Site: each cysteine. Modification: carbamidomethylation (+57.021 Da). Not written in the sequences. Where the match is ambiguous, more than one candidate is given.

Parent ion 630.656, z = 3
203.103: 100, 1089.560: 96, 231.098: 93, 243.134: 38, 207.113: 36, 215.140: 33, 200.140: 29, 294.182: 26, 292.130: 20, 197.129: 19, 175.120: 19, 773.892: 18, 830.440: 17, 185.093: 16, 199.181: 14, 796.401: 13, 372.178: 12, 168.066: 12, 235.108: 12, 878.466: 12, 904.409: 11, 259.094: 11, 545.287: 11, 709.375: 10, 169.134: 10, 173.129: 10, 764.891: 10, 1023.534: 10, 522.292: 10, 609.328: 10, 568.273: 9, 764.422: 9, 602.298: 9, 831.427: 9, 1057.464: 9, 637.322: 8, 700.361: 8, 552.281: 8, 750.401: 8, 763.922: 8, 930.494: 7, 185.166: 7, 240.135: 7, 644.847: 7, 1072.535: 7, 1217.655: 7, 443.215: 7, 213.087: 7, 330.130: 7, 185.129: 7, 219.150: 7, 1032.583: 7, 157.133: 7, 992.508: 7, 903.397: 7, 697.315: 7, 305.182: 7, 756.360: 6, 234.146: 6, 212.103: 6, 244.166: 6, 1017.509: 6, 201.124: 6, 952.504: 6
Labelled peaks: a2 203.103, y10 1089.560, b2 231.098, internal-EI 243.134, internal-EI-CO 215.140, internal-AK 200.140, y2 294.182, y3 2+ 197.129, y14 2+ 773.892, y15 2+ 830.440, internal-EIE 372.178, y8 878.466, internal-EE 259.094, y10 2+ 545.287, y13 2+ 709.375, y14-H2O 2+ 764.891, y4 522.292, y11 2+ 609.328, internal-PNGALD 568.273, y5 637.322, y13-H2O 2+ 700.361, y6 750.401, y12 2+ 644.847, y10-NH3 1072.535, y11 1217.655, internal-IEEA 443.215, b2-H2O 213.087, internal-EEA 330.130, internal-AL 185.129, internal-AL-CO 157.133, y9 992.508, internal-PN 212.103
Rank 1: TEIEEAKPNGALDEVFK
Match probability: 99%
Calculated mass: 1888.9418 Da | Matched intensity: 67% | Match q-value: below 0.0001 | Source protein: 27 kDa glycoprotein (Q8T113) | Residues: 65-81 | Species: Bombyx mori

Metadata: Sample: Bombyx mori. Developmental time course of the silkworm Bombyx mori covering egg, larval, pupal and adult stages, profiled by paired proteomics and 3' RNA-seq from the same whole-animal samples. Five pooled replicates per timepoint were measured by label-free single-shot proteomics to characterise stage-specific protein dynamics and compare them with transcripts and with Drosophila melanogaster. Cleaved with trypsin. The measurements used Orbitrap Exploris 480 as the mass spectrometer and HCD for fragmentation.